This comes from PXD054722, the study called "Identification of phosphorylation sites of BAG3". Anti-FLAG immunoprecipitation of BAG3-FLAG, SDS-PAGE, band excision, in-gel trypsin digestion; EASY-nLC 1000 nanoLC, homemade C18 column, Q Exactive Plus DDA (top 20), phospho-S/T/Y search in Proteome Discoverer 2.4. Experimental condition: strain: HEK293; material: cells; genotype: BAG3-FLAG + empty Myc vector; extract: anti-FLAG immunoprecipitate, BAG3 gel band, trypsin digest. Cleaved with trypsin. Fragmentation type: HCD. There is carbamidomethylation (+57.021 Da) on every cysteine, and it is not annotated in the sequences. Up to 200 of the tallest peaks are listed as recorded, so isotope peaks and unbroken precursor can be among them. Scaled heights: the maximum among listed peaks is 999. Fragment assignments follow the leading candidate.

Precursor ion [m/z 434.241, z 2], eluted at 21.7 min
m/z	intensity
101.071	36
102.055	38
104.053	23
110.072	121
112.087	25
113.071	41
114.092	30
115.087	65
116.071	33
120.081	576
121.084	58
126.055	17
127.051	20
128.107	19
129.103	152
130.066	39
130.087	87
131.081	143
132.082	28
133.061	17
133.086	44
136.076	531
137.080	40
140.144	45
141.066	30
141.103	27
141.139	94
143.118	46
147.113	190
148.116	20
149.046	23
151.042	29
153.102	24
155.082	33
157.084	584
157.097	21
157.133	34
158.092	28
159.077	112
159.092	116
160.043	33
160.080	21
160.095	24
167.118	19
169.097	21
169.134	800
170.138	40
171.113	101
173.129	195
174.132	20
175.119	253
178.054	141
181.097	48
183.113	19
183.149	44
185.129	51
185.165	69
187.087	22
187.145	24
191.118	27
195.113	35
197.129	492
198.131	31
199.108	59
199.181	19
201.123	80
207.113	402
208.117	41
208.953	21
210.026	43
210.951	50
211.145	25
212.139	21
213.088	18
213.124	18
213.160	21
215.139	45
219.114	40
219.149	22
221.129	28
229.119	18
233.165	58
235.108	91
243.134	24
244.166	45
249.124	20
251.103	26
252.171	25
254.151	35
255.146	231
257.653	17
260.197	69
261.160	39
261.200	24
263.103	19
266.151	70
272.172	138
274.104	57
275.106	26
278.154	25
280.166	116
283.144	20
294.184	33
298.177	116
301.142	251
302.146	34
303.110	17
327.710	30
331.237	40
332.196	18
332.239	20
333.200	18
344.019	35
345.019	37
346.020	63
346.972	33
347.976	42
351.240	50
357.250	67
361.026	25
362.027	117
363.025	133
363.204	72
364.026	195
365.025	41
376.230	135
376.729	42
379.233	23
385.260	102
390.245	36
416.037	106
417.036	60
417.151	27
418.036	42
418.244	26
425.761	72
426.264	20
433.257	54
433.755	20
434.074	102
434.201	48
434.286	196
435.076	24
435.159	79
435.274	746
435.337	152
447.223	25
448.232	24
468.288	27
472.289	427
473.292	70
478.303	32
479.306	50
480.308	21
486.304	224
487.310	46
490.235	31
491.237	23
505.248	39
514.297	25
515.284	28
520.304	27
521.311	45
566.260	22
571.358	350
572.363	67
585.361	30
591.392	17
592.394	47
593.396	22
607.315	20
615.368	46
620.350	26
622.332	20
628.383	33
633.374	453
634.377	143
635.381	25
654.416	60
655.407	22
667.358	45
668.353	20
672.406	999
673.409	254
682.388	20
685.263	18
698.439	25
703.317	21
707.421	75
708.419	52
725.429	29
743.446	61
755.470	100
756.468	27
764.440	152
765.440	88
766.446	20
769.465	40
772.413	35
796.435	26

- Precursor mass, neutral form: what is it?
  Applying (m/z − 1.00728) × 2 yields 866.467 Da.

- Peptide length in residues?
  7 amino acid residues.

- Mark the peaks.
  175.119 y1, 272.172 y2, 385.260 y3, 486.304 y4, 633.374 y5, 796.435 y6, 235.108 b2, 158.092 y1-17, 255.146 y2-17, 615.368 y5-18, 207.113 a2, 112.087 imm R-17, 120.081 imm F, 136.076 imm Y, 121.084 imm F M+1, 137.080 imm Y M+1, 208.117 a2 M+1, 487.310 y4 M+1, 634.377 y5 M+1, 635.381 y5 M+2

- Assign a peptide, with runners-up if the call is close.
  1. AYFTLPR: fairly confident, 95%

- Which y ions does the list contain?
  y1, y2, y3, y4, y5 and y6.